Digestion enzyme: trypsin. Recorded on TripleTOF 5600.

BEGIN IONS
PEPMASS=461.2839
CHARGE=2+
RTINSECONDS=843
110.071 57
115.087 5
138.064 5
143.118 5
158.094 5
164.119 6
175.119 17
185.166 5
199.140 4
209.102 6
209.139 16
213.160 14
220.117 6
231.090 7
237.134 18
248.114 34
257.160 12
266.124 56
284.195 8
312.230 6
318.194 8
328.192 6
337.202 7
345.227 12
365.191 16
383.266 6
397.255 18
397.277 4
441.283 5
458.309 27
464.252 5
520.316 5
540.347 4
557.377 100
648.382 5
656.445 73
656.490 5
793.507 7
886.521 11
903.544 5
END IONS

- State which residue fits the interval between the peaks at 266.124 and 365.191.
  For a gap of 99.067, the match is valine (V), with residue mass 99.068.

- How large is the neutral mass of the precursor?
  Mass (neutral) 920.553 Da, computed as (m/z − 1.00728) × 2.

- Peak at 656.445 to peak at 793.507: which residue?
  Between the peaks lies a gap of 137.062, matching histidine (H), for which the residue mass is 137.059.

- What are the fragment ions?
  [(175.119, "y1"), (345.227, "y3"), (458.309, "y4"), (557.377, "y5"), (656.445, "y6"), (793.507, "y7"), (397.255, "y7++"), (266.124, "b3"), (365.191, "b4"), (648.382, "b7"), (158.094, "y1-NH3"), (257.160, "y2-NH3"), (441.283, "y4-NH3"), (540.347, "y5-NH3"), (248.114, "b3-H2O"), (337.202, "a4"), (185.166, "VL-CO internal"), (199.140, "VV internal"), (209.102, "AH internal"), (209.139, "HV-CO internal"), (213.160, "VL internal"), (237.134, "HV internal"), (284.195, "VLA internal"), (312.230, "VVL internal"), (383.266, "VVLA internal"), (110.071, "H immonium")]

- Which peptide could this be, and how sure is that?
  GAHVVLAVR (confidence 0.99)

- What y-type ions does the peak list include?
  y1, y3, y4, y5, y6 and y7.

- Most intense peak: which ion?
  m/z 557.377 represents y5, namely the last 5 residues (VLAVR), charge 1+.

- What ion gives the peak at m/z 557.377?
  The peak at m/z 557.377 is y5: the last 5 residues (VLAVR), charge 1+.

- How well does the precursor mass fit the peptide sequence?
  m/z calculated: 461.2851. Resulting error: -2.5 ppm.